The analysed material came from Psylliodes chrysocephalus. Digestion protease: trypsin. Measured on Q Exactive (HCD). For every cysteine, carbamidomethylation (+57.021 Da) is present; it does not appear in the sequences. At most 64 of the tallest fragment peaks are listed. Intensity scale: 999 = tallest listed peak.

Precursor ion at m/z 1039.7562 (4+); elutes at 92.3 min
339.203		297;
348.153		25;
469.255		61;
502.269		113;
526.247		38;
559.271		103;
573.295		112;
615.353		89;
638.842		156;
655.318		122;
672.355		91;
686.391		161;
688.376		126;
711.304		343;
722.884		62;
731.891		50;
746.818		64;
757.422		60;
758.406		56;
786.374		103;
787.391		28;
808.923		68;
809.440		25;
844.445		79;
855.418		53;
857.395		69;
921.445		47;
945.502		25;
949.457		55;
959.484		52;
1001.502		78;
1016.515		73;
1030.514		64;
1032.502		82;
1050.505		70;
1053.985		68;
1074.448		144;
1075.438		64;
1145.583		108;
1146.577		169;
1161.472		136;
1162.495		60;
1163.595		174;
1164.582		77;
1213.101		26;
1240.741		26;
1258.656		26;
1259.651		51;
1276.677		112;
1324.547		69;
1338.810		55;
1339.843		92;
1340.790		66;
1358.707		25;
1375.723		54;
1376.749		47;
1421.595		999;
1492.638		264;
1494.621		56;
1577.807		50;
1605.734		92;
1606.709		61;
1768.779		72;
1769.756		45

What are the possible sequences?
LTDTGAINYTIIVSATASDAAPLQYLAPYSGCAMGEFFR (almost certain)

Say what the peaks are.
339.203 = internal PLQ, 348.153 = internal PYS, 469.255 = y3, 502.269 = internal PLQY, 559.271 = b6, 615.353 = internal PLQYL, 655.318 = y5, 672.355 = b7, 686.391 = internal PLQYLA, 711.304 = y12++, 746.818 = y13++, 857.395 = y7, 949.457 = b9, 1032.502 = b10-H2O, 1050.505 = b10, 1053.985 = y18++, 1074.448 = y9, 1145.583 = b11-H2O, 1146.577 = b11-NH3, 1161.472 = y10, 1163.595 = b11, 1258.656 = b12-H2O, 1259.651 = b12-NH3, 1276.677 = b12, 1324.547 = y11, 1358.707 = b13-NH3, 1375.723 = b13, 1421.595 = y12, 1492.638 = y13, 1605.734 = y14, 1768.779 = y15

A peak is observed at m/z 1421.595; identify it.
Peak m/z 1421.595 -> y12: the last 12 residues (PYSGCAMGEFFR), charge 1+.